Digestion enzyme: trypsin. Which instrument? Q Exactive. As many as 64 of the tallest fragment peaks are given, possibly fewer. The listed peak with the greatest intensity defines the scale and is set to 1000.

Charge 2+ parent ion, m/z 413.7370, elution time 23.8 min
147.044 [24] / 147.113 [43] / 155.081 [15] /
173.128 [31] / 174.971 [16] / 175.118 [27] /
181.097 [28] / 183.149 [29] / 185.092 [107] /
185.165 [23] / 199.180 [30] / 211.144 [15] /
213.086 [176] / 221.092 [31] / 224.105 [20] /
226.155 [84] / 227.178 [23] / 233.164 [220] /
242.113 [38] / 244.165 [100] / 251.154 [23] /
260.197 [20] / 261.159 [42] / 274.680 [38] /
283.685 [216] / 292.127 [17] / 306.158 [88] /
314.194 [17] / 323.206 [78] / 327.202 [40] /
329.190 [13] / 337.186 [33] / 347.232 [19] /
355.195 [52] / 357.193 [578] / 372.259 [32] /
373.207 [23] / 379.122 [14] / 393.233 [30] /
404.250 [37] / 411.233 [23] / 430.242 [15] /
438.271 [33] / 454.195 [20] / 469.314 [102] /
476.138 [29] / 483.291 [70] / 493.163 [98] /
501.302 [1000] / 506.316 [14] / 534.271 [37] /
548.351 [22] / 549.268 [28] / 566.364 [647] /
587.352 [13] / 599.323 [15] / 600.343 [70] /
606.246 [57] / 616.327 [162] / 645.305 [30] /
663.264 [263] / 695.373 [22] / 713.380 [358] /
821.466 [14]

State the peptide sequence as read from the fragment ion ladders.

The precursor appears at m/z 413.7370 with charge 2+; its neutral mass is 825.459 Da.

y fragments, read from the C-terminus, starting with one water and one proton (19.018):
y1 147.113: +128.095 = K
y2 260.197: +113.084 = L/I
y3 347.232: +87.035 = S
y4 404.250: +57.018 = G
y5 501.302: +97.052 = P
y6 616.327: +115.025 = D
y7 713.380: +97.053 = P
How far from the last y ion to MH+? 113.09 = L/I

Peptide: IPDPGSLK | calculated mass: 825.460 Da. Caveat: nothing in these steps tells L from I.

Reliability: secure, 99%
Identified fragments:
mz,ion
147.113,y1
155.081,int. PG
183.149,a2
185.092,int. PD-CO
211.144,b2
213.086,int. PD
242.113,int. PGS
251.154,y5++
260.197,y2
347.232,y3
355.195,int. PGSL
357.193,y7++
404.250,y4
454.195,int. PDPGS
483.291,y5-H2O
501.302,y5
549.268,b6-H2O
616.327,y6
695.373,y7-H2O
713.380,y7